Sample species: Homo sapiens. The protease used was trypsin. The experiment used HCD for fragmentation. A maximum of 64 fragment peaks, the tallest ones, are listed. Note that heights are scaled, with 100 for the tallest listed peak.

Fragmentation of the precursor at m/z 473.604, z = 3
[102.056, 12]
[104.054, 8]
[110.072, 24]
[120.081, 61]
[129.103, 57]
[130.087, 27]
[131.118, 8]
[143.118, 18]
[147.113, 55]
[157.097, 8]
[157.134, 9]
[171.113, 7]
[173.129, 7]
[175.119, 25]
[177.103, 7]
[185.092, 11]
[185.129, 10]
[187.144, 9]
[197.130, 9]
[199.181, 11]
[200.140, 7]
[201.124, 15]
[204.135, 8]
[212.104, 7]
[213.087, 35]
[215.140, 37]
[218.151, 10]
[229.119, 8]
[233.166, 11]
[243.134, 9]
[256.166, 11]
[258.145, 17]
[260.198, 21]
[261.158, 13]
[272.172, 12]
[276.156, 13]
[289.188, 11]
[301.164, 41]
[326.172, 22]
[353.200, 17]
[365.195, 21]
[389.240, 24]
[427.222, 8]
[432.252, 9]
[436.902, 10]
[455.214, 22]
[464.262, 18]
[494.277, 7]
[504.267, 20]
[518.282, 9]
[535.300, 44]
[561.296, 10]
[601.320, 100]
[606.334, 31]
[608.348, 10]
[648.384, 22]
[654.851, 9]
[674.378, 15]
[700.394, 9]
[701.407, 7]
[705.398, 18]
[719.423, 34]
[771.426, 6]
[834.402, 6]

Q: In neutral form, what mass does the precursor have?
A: The calculation (m/z − 1.00728) × 3 returns 1417.790 Da.

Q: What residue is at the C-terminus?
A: The residue is lysine (K).

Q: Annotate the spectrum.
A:
| m/z | ion |
|---|---|
| 147.11 | y1 |
| 276.16 | y2 |
| 389.24 | y3 |
| 504.27 | y4 |
| 601.32 | y5 |
| 301.16 | y5^2+ |
| 700.39 | y6 |
| 771.43 | y7 |
| 365.20 | b3 |
| 464.26 | b4 |
| 535.30 | b5 |
| 648.38 | b6 |
| 719.42 | b7 |
| 129.10 | y1-H2O |
| 130.09 | y1-NH3 |
| 258.15 | y2-H2O |
| 701.41 | b7-H2O |
| 200.14 | a2 |
| 143.12 | internal-VA-CO |
| 157.13 | internal-AI-CO |
| 171.11 | internal-VA |
| 185.09 | internal-PD-CO |
| 185.13 | internal-AI |
| 197.13 | internal-VP |
| 201.12 | internal-DL-CO |
| 213.09 | internal-PD |
| 215.14 | internal-LE-CO |
| 229.12 | internal-DL |
| 243.13 | internal-LE |
| 256.17 | internal-AIA |
| 326.17 | internal-PDL |
| 455.21 | internal-PDLE |
| 102.06 | immonium E |
| 110.07 | immonium H |

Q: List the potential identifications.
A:
1. LNHVAIAVPDLEK (confidence 99%)

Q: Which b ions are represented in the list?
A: b3, b4, b5, b6 and b7.

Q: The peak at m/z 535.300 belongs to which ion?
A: m/z 535.300 is identified as b5, representing the first 5 residues (LNHVA), charge 1+.

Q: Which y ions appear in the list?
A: y1, y2, y3, y4, y5, y6 and y7.